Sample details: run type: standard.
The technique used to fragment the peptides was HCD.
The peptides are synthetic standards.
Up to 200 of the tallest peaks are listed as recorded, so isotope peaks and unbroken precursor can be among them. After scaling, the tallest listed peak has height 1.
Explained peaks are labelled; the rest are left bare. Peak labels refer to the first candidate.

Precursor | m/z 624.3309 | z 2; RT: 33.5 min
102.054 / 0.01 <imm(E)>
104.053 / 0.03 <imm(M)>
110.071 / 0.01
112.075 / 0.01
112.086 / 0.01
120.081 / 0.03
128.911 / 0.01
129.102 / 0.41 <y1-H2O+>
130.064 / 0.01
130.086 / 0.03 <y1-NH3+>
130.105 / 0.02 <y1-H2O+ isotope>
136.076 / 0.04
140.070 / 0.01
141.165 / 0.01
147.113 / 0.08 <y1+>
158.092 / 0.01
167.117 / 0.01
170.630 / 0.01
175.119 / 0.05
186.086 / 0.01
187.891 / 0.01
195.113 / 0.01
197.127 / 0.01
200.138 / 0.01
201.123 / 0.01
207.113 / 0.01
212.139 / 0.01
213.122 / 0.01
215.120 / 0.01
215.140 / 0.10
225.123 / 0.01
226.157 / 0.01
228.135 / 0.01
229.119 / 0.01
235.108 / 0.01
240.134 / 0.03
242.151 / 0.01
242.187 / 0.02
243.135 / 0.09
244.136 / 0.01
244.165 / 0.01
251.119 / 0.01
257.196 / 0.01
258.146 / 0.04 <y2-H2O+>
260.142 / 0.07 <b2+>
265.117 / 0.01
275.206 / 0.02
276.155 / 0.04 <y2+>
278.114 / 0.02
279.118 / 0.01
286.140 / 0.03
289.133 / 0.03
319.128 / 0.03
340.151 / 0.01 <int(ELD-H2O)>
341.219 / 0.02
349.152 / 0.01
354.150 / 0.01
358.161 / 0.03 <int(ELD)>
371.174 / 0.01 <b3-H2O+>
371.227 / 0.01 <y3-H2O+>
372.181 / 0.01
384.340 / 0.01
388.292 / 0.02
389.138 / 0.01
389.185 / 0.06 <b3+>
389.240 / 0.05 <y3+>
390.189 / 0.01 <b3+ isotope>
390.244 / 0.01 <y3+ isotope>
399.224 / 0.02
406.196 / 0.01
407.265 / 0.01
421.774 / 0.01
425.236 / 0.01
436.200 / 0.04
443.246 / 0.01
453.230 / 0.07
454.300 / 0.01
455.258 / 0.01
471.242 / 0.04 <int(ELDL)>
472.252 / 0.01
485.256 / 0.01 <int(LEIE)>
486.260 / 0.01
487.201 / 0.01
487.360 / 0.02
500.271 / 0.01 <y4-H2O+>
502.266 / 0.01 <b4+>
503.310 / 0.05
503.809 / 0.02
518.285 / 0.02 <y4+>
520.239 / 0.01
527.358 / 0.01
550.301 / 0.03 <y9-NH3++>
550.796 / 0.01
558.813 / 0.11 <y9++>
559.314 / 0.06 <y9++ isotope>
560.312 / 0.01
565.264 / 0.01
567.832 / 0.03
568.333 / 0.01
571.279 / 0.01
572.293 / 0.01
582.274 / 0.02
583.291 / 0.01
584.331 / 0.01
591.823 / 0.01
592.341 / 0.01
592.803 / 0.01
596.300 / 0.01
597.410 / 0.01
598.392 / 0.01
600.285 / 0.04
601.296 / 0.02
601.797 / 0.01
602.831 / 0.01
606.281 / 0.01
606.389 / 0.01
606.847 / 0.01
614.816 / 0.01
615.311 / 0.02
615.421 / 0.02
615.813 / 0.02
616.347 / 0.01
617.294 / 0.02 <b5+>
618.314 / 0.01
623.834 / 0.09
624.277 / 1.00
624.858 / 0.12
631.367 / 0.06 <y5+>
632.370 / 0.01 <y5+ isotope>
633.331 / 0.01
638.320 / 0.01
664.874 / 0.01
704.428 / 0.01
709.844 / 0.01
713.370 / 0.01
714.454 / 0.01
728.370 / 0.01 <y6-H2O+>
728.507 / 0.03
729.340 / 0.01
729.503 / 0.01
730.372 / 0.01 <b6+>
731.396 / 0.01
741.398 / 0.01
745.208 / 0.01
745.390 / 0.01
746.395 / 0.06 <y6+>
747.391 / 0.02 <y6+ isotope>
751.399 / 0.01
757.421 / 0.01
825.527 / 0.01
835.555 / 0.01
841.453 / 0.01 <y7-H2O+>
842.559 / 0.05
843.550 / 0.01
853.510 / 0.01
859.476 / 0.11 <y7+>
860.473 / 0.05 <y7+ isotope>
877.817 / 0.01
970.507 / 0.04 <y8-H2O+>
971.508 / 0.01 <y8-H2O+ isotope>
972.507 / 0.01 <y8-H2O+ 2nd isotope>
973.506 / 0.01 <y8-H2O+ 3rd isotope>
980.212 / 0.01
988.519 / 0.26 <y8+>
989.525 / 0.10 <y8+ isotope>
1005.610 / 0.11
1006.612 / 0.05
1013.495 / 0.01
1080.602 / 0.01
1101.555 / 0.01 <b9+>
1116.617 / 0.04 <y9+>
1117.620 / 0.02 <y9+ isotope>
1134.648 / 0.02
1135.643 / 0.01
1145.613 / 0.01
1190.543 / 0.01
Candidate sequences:
1. MKELDLEIEK	99%
Mods: none; Monoisotopic mass: 1246.6479 Da; Error: -0.5 ppm; Intensity explained: 40%; Bond coverage: 9 of 9; Measured neutral mass: 1246.647 Da; Order not fixed by the main ion series: none
Further peaks fit a co-eluting peptide: LEYNLQVLKK/2 at m/z 624.37, with b2+ 243.135, y2+ 275.206, y3+ 388.292, b3+ 406.196, y4+ 487.360, b4+ 520.239, y5+ 615.421, y6+ 728.507, y8+ 1005.610, y9+ 1134.648